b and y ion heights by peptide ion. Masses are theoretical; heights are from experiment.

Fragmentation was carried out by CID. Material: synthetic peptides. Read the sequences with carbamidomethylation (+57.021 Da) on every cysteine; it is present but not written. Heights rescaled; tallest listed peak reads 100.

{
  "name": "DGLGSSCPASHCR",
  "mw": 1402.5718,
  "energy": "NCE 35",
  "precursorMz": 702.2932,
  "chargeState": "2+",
  "msms": [[286.1397, 1, "b3"], [335.1496, 8, "y2"], [343.1612, 2, "b4"], [364.1689, 1, "y6 2+"], [430.1932, 2, "b5"], [444.1842, 3, "y7 2+"], [472.2085, 11, "y3"], [487.7002, 4, "y8 2+"], [517.2253, 2, "b6"], [531.2162, 10, "y9 2+"], [535.2220, 1, "b11 2+"], [559.2405, 35, "y4"], [559.7269, 35, "y10 2+"], [615.2373, 1, "b12 2+"], [616.2690, 12, "y11 2+"], [630.2776, 4, "y5"], [644.7797, 100, "y12 2+"], [677.2559, 6, "b7"], [727.3304, 60, "y6"], [774.3087, 1, "b8"], [845.3458, 2, "b9"], [887.3611, 19, "y7"], [932.3778, 1, "b10"], [974.3931, 16, "y8"], [1061.4252, 7, "y9"], [1069.4368, 4, "b11"], [1118.4465, 11, "y10"], [1229.4674, 3, "b12"], [1231.5306, 1, "y11"]]
}

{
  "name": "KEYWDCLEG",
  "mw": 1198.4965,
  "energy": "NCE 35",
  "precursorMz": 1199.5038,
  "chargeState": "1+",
  "msms": [[421.2082, 2, "b3"], [478.1966, 1, "y4"], [593.2236, 2, "y5"], [607.2875, 9, "b4"], [722.3144, 40, "b5"], [779.3029, 4, "y6"], [882.3451, 15, "b6"], [942.3662, 7, "y7"], [995.4291, 57, "b7"], [1071.4088, 3, "y8"], [1124.4717, 100, "b8"]]
}

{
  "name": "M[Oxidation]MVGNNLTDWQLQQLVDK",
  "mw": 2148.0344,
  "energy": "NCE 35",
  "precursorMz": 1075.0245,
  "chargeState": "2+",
  "msms": [[361.2082, 11, "y3"], [378.1516, 9, "b3"], [435.1730, 3, "b4"], [474.2922, 24, "y4"], [549.2159, 4, "b5"], [579.3193, 1, "y9 2+"], [602.3508, 26, "y5"], [663.2589, 7, "b6"], [687.3566, 4, "y11 2+"], [730.4094, 39, "y6"], [776.3430, 19, "b7"], [843.4935, 53, "y7"], [877.3906, 9, "b8"], [886.4523, 12, "y15 2+"], [935.9865, 65, "y16 2+"], [971.5520, 65, "y8"], [992.4176, 34, "b9"], [1001.5068, 21, "y17 2+"], [1157.6313, 74, "y9"], [1178.4969, 14, "b10"], [1272.6583, 64, "y10"], [1306.5554, 16, "b11"], [1373.7059, 100, "y11"], [1419.6395, 20, "b12"], [1486.7900, 36, "y12"], [1547.6981, 17, "b13"], [1600.8330, 23, "y13"], [1675.7567, 9, "b14"], [1714.8759, 7, "y14"], [1771.8973, 38, "y15"], [1788.8407, 13, "b15"], [1870.9657, 14, "y16"], [1887.9092, 13, "b16"]]
}

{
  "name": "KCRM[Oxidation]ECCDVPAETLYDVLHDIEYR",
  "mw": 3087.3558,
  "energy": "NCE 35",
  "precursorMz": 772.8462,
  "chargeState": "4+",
  "msms": [[223.1206, 1, "b3 2+"], [234.1161, 1, "y3 2+"], [241.1088, 1, "b5 3+"], [278.1364, 1, "y6 3+"], [289.1329, 1, "b2"], [290.6581, 1, "y4 2+"], [294.4524, 1, "b6 3+"], [296.6383, 1, "b4 2+"], [315.8311, 1, "y7 3+"], [338.1823, 17, "y2"], [348.1716, 1, "y5 2+"], [348.8539, 1, "y8 3+"], [361.1596, 1, "b5 2+"], [386.1383, 1, "b8 3+"], [387.1963, 1, "y9 3+"], [416.7010, 11, "y6 2+"], [419.1611, 1, "b9 3+"], [441.1750, 2, "b6 2+"], [441.5507, 2, "y10 3+"], [445.2340, 1, "b3"], [451.5120, 1, "b10 3+"], [467.2249, 4, "y3"], [473.2431, 4, "y7 2+"], [475.1910, 1, "b11 3+"], [479.2454, 1, "y11 3+"], [518.2052, 1, "b12 3+"], [521.1903, 3, "b7 2+"], [522.7773, 7, "y8 2+"], [551.8878, 2, "b13 3+"], [578.7037, 25, "b8 2+"], [580.2908, 22, "y9 2+"], [580.3090, 22, "y4"], [589.5825, 3, "b14 3+"], [592.2694, 1, "b4"], [628.2380, 32, "b9 2+"], [661.8224, 6, "y10 2+"], [676.7643, 5, "b10 2+"], [682.2792, 11, "b16 3+"], [683.3372, 17, "y17 3+"], [695.3359, 25, "y5"], [712.2829, 7, "b11 2+"], [715.3021, 8, "b17 3+"], [718.3644, 8, "y11 2+"], [721.3120, 7, "b5"], [736.6808, 7, "y18 3+"], [752.9967, 20, "b18 3+"], [776.8042, 3, "b12 2+"], [798.6830, 2, "b19 3+"], [827.3281, 10, "b13 2+"], [832.3948, 31, "y6"], [833.4096, 26, "y13 2+"], [868.9282, 9, "y14 2+"], [881.3427, 4, "b6"], [882.0503, 5, "y21 3+"], [883.8701, 8, "b14 2+"], [917.4545, 100, "y15 2+"], [917.7343, 100, "b22 3+"], [945.4789, 13, "y7"], [965.4017, 4, "b15 2+"], [966.9887, 21, "y16 2+"], [972.0887, 4, "b23 3+"], [1022.9152, 7, "b16 2+"], [1024.5022, 14, "y17 2+"], [1041.3733, 3, "b7"], [1044.5472, 6, "y8"], [1072.4495, 11, "b17 2+"], [1104.5176, 2, "y18 2+"], [1128.9915, 4, "b18 2+"], [1156.4003, 2, "b8"], [1159.5742, 6, "y9"], [1184.5328, 1, "y19 2+"], [1197.5209, 1, "b19 2+"], [1255.4686, 6, "b9"], [1311.5764, 1, "b21 2+"], [1322.5719, 4, "y21 2+"], [1322.6376, 4, "y10"], [1352.5214, 1, "b10"], [1400.6224, 1, "y22 2+"], [1423.5585, 1, "b11"], [1435.7216, 1, "y11"], [1480.6377, 1, "y23 2+"], [1536.7693, 1, "y12"], [1552.6011, 1, "b12"], [1653.6488, 1, "b13"], [1736.8490, 1, "y14"], [1833.9017, 1, "y15"]]
}

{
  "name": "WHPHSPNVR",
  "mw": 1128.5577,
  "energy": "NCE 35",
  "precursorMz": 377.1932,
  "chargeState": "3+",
  "msms": [[175.1190, 1, "y1"], [243.1452, 11, "y4 2+"], [274.1874, 3, "y2"], [279.6322, 4, "b4 2+"], [286.6612, 11, "y5 2+"], [323.1483, 14, "b5 2+"], [324.1455, 40, "b2"], [355.1906, 3, "y6 2+"], [371.6746, 100, "b6 2+"], [388.2303, 3, "y3"], [403.7170, 45, "y7 2+"], [421.1983, 1, "b3"], [428.6961, 1, "b7 2+"], [472.2465, 6, "y8 2+"], [478.2303, 1, "b8 2+"], [485.2831, 17, "y4"], [558.2572, 5, "b4"], [572.3151, 7, "y5"], [645.2892, 2, "b5"], [709.3740, 1, "y6"], [806.4268, 1, "y7"]]
}

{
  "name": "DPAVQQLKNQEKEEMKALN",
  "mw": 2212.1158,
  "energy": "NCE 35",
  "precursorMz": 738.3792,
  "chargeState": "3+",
  "msms": [[213.0870, 7, "b2"], [223.1421, 1, "y4 2+"], [246.1448, 9, "y2"], [284.1241, 75, "b3"], [317.1819, 4, "y3"], [353.1836, 6, "y6 2+"], [383.1925, 53, "b4"], [445.2769, 13, "y4"], [481.7524, 23, "y8 2+"], [511.2511, 25, "b5"], [546.2737, 14, "y9 2+"], [561.7988, 11, "b10 2+"], [576.3174, 29, "y5"], [610.3030, 21, "y10 2+"], [626.3200, 23, "b11 2+"], [639.3097, 29, "b6"], [667.3245, 37, "y11 2+"], [690.3675, 21, "b12 2+"], [705.3600, 43, "y6"], [731.3719, 9, "y12 2+"], [752.3937, 40, "b7"], [754.8888, 21, "b13 2+"], [787.9140, 23, "y13 2+"], [819.4101, 56, "b14 2+"], [834.4026, 66, "y7"], [851.9432, 44, "y14 2+"], [880.4887, 18, "b8"], [884.9304, 77, "b15 2+"], [915.9725, 100, "y15 2+"], [948.9778, 63, "b16 2+"], [962.4976, 24, "y8"], [965.5068, 87, "y16 2+"], [984.4964, 89, "b17 2+"], [994.5316, 14, "b9"], [1001.0253, 22, "y17 2+"], [1041.0385, 80, "b18 2+"], [1049.5516, 18, "y18 2+"], [1091.5402, 10, "y9"], [1122.5902, 9, "b10"], [1219.5988, 1, "y10"], [1251.6328, 18, "b11"], [1333.6416, 3, "y11"], [1379.7278, 2, "b12"], [1461.7366, 1, "y12"], [1508.7704, 1, "b13"], [1574.8207, 1, "y13"]]
}

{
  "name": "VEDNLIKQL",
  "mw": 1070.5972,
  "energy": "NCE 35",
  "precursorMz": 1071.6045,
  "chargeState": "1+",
  "msms": [[344.1452, 1, "b3"], [388.2554, 21, "y3"], [458.1881, 2, "b4"], [501.3395, 8, "y4"], [571.2722, 22, "b5"], [614.4236, 3, "y5"], [684.3563, 40, "b6"], [728.4665, 16, "y6"], [812.4512, 14, "b7"], [843.4935, 17, "y7"], [940.5098, 100, "b8"], [972.5360, 1, "y8"]]
}

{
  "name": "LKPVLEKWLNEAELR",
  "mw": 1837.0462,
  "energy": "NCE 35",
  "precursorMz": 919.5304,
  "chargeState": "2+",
  "msms": [[288.2030, 3, "y2"], [339.2391, 1, "b3"], [417.2456, 2, "y3"], [422.7298, 1, "y7 2+"], [438.3075, 1, "b4"], [488.2827, 4, "y4"], [497.8078, 1, "b8 2+"], [515.7695, 1, "y8 2+"], [551.3915, 1, "b5"], [554.3499, 1, "b9 2+"], [579.8170, 1, "y9 2+"], [611.3713, 1, "b10 2+"], [617.3253, 2, "y5"], [644.3383, 2, "y10 2+"], [680.4341, 3, "b6"], [700.8802, 4, "y11 2+"], [711.4112, 1, "b12 2+"], [731.3682, 11, "y6"], [750.4145, 1, "y12 2+"], [775.9325, 2, "b13 2+"], [798.9409, 100, "y13 2+"], [808.5291, 9, "b7"], [832.4745, 1, "b14 2+"], [844.4523, 19, "y7"], [862.9883, 3, "y14 2+"], [994.6084, 3, "b8"], [1030.5316, 35, "y8"], [1107.6925, 5, "b9"], [1158.6266, 15, "y9"], [1221.7354, 2, "b10"], [1287.6692, 11, "y10"], [1350.7780, 3, "b11"], [1400.7533, 6, "y11"], [1421.8151, 1, "b12"], [1499.8217, 2, "y12"], [1550.8577, 3, "b13"], [1596.8744, 5, "y13"], [1663.9418, 2, "b14"]]
}

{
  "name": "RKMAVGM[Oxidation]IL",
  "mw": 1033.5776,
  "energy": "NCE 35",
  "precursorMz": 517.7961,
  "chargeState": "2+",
  "msms": [[244.1441, 1, "b4 2+"], [245.1860, 12, "y2"], [285.2033, 3, "b2"], [322.1891, 1, "b6 2+"], [392.2214, 3, "y3"], [395.7068, 25, "b7 2+"], [416.2438, 10, "b3"], [439.7455, 5, "y8 2+"], [449.2428, 5, "y4"], [452.2488, 100, "b8 2+"], [487.2809, 19, "b4"], [548.3112, 3, "y5"], [586.3494, 36, "b5"], [619.3484, 3, "y6"], [643.3708, 7, "b6"], [750.3889, 1, "y7"], [790.4062, 23, "b7"], [878.4838, 1, "y8"], [903.4903, 3, "b8"]]
}

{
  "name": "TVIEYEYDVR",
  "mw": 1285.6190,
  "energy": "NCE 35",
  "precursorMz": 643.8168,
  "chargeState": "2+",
  "msms": [[201.1234, 13, "b2"], [274.1874, 14, "y2"], [314.2074, 11, "b3"], [389.2143, 8, "y3"], [422.6954, 1, "y6 2+"], [443.2500, 16, "b4"], [487.2167, 1, "y7 2+"], [543.7587, 70, "y8 2+"], [552.2776, 20, "y4"], [606.3134, 10, "b5"], [681.3203, 28, "y5"], [735.3560, 10, "b6"], [844.3835, 67, "y6"], [898.4193, 6, "b7"], [973.4261, 56, "y7"], [1013.4462, 15, "b8"], [1086.5103, 100, "y8"], [1112.5146, 5, "b9"], [1185.5786, 1, "y9"]]
}